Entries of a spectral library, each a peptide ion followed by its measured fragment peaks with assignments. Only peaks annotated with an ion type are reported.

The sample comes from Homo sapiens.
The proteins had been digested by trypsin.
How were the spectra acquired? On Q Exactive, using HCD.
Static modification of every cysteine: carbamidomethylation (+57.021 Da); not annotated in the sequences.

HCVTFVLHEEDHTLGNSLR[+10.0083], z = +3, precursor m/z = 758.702
102.055 ... 1 = immonium E
110.072 ... 100 = immonium H
120.081 ... 6 = immonium F
133.043 ... 2 = immonium C(cam)
185.127 ... 8 = y1
232.112 ... 3 = int CV-CO
239.113 ... 2 = int HT
249.124 ... 4 = int TF
251.150 ... 2 = int LH
260.105 ... 2 = int CV
267.107 ... 1 = int HE
270.102 ... 2 = a2
298.097 ... 24 = b2
330.182 ... 2 = int VTF-H2O
348.191 ... 3 = int VTF
368.220 ... 2 = y3-NH3
379.156 ... 5 = b3-H2O
380.191 ... 2 = int LHE
385.243 ... 6 = y3
397.164 ... 5 = b3
480.200 ... 2 = b4-H2O
556.310 ... 10 = y5
562.270 ... 5 = b9^2
627.276 ... 2 = b5-H2O
645.276 ... 3 = b5
669.392 ... 9 = y6
684.296 ... 6 = b11^2
709.338 ... 12 = y12^2
744.344 ... 2 = b6
753.029 ... 2 = prec-NH3^3
756.869 ... 2 = y13-H2O^2
765.872 ... 5 = y13^2
770.436 ... 9 = y7
829.438 ... 2 = a7
857.431 ... 7 = b7
907.498 ... 13 = y8
939.465 ... 3 = y16^2
939.968 ... 5 = y16^2+i
989.007 ... 3 = y17^2
1022.519 ... 6 = y9
1069.016 ... 5 = y18^2
1151.574 ... 10 = y10
1280.595 ... 7 = y11
1367.596 ... 2 = b11
1417.641 ... 6 = y12
Posterior probability: 0.99

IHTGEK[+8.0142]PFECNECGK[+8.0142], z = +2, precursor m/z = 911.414
110.071 ... 37 = immonium H
133.043 ... 2 = immonium C(cam)
137.116 ... 41 = y1-H2O
155.127 ... 7 = y1
212.147 ... 11 = y2
223.154 ... 16 = a2
239.113 ... 21 = int HT
248.148 ... 3 = int EK[+8.0142]-H2O
251.149 ... 100 = b2
266.158 ... 2 = int EK[+8.0142]
275.080 ... 3 = int CN
334.185 ... 3 = b3-H2O
352.196 ... 24 = b3
372.178 ... 28 = y3
404.124 ... 3 = int ECN
425.173 ... 4 = int HTGE
501.219 ... 6 = y4
520.247 ... 7 = b5-H2O
538.262 ... 16 = b5
615.261 ... 3 = y5
656.354 ... 3 = b6-H2O
674.365 ... 13 = b6
775.289 ... 15 = y6
786.341 ... 14 = y13^2
845.870 ... 15 = y14-H2O^2
846.358 ... 16 = y14-NH3^2
854.866 ... 26 = y14^2
902.397 ... 21 = prec-H2O^2
902.912 ... 10 = prec-NH3^2
904.329 ... 9 = y7
1047.515 ... 3 = b9
1131.430 ... 3 = y9-NH3
1148.450 ... 59 = y9
1207.559 ... 3 = b10
1284.557 ... 13 = y10
1470.634 ... 12 = y12
1553.657 ... 7 = y13-H2O
1571.677 ... 20 = y13
Posterior probability: 0.99

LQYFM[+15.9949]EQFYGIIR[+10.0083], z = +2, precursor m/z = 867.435
101.071 ... 9 = immonium Q
102.055 ... 14 = immonium E
120.081 ... 76 = immonium F
136.075 ... 37 = immonium Y
185.127 ... 44 = y1
225.123 ... 35 = b2-NH3
242.149 ... 100 = b2
298.210 ... 18 = y2
405.212 ... 21 = b3
451.290 ... 89 = y4-NH3
468.316 ... 29 = y4
509.270 ... 8 = y8-H2O^2
631.378 ... 23 = y5
778.446 ... 38 = y6
906.504 ... 27 = y7
1035.543 ... 34 = y8
1118.589 ... 26 = y9-CH4SO
1182.581 ... 16 = y9
1265.649 ... 26 = y10-CH4SO
1329.646 ... 11 = y10
1428.712 ... 38 = y11-CH4SO
1492.711 ... 10 = y11
1493.713 ... 10 = y11+i
Posterior probability: 0.99